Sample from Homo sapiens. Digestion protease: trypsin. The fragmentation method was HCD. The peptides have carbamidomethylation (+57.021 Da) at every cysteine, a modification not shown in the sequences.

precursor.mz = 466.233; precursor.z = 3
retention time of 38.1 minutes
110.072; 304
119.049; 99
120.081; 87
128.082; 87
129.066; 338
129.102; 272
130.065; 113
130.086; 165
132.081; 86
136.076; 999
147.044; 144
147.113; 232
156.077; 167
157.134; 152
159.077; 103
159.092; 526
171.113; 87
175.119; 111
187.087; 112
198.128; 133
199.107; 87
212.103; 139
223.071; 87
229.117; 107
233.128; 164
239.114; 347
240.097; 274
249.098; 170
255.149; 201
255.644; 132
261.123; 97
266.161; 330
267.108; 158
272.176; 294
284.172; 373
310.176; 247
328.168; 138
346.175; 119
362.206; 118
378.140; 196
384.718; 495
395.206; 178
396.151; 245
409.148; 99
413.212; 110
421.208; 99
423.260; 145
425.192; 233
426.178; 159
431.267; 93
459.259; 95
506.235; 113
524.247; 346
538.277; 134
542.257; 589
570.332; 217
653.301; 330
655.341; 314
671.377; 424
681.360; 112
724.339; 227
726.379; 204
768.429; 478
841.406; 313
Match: QQWIDAIEQ[Deamidated]HK
Estimated confidence: 99%
Formula: C62H93N17O20 | Calculated mass: 1395.6783 Da | Bonds covered: 7 of 10 | Source protein: Ceramide transfer protein (CERT1, Q9Y5P4) | Species: Homo sapiens | Stretches of unproven order: Q1-I4
What each peak is:
110.072; 304 (Imm-H)
119.049; 99 (unknown)
120.081; 87 (unknown)
128.082; 87 (unknown)
129.066; 338 (unknown)
129.102; 272 (y1-H2O)
130.065; 113 (unknown)
130.086; 165 (y1-NH3)
132.081; 86 (unknown)
136.076; 999 (unknown)
147.044; 144 (unknown)
147.113; 232 (y1)
156.077; 167 (unknown)
157.134; 152 (unknown)
159.077; 103 (unknown)
159.092; 526 (Imm-W)
171.113; 87 (unknown)
175.119; 111 (unknown)
187.087; 112 (unknown)
198.128; 133 (unknown)
199.107; 87 (unknown)
212.103; 139 (unknown)
223.071; 87 (unknown)
229.117; 107 (unknown)
233.128; 164 (unknown)
239.114; 347 (b2-H2O)
240.097; 274 (b2-NH3)
249.098; 170 (unknown)
255.149; 201 (unknown)
255.644; 132 (unknown)
261.123; 97 (unknown)
266.161; 330 (y2-H2O)
267.108; 158 (unknown)
272.176; 294 (unknown)
284.172; 373 (y2)
310.176; 247 (unknown)
328.168; 138 (unknown)
346.175; 119 (unknown)
362.206; 118 (unknown)
378.140; 196 (int(EQ[Deamidated]H-H2O))
384.718; 495 (unknown)
395.206; 178 (y3-H2O)
396.151; 245 (int(EQ[Deamidated]H))
409.148; 99 (unknown)
413.212; 110 (y3)
421.208; 99 (y7++)
423.260; 145 (unknown)
425.192; 233 (b3-H2O)
426.178; 159 (b3-NH3)
431.267; 93 (unknown)
459.259; 95 (unknown)
506.235; 113 (unknown)
524.247; 346 (y4-H2O)
538.277; 134 (b4-H2O)
542.257; 589 (y4)
570.332; 217 (unknown)
653.301; 330 (b5-H2O)
655.341; 314 (y5)
671.377; 424 (unknown)
681.360; 112 (unknown)
724.339; 227 (b6-H2O)
726.379; 204 (y6)
768.429; 478 (unknown)
841.406; 313 (y7)